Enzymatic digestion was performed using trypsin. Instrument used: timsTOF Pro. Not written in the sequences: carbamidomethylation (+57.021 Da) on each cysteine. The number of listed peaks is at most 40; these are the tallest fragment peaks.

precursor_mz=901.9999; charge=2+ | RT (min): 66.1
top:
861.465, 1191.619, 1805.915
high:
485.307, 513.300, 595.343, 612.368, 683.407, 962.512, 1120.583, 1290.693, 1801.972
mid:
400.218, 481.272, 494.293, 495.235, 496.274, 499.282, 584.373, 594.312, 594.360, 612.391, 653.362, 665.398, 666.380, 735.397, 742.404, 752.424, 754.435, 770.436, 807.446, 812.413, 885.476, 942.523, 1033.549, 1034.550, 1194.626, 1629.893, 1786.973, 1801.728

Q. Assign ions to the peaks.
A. {"495.235": "y5", "594.312": "y6 +V", "861.465": "y9 +PGI", "962.512": "y10 +T", "1033.549": "y11 +A", "1120.583": "y12 +S", "1191.619": "y13 +A", "1290.693": "y14 +V", "400.218": "b4", "513.300": "b5 +L", "612.368": "b6 +V", "683.407": "b7 +A", "770.436": "b8 +S", "942.523": "b10 +AT", "807.446": "y17-NH3++", "496.274": "b5-NH3", "594.360": "b6-H2O", "595.343": "b6-NH3", "665.398": "b7-H2O", "666.380": "b7-NH3", "752.424": "b8-H2O", "485.307": "a5", "584.373": "a6", "1034.550": "y11 M+1"}

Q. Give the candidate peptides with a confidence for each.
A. ATLNLVASATPGIVSSSSK (confidence 0.99)

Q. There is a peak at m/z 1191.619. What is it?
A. The peak at m/z 1191.619 is y13: the last 13 residues (ASATPGIVSSSSK), charge 1+.

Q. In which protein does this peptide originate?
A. Alpha-2-macroglobulin-like (A0A8C1LE88, Cyprinus carpio), residues 435 to 453 (not unique: other genes encoding it, 12).